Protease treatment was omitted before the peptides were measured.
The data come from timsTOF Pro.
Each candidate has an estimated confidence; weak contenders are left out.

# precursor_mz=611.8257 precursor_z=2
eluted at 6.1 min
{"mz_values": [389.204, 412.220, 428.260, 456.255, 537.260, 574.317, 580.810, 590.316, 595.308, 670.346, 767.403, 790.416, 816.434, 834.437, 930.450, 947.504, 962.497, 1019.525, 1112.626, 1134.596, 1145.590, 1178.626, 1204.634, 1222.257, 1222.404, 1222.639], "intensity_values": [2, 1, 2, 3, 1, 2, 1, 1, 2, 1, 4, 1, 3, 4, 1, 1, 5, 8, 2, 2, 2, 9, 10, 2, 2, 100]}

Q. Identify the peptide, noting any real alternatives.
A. TPRTPPPSQGKG (confidence 0.99)

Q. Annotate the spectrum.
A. [(1019.525, "b10+"), (962.497, "b9+"), (767.403, "y8+"), (834.437, "b8+"), (816.434, "b8-H2O+"), (456.255, "b4+"), (574.317, "b11++"), (428.260, "a4+"), (670.346, "y7+")]

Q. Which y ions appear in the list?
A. y7 and y8.

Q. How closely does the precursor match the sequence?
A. The error is -8.0 ppm relative to the theoretical m/z of 611.8306.

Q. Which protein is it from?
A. Myelin basic protein (Mbp, P04370), residues 226 to 237.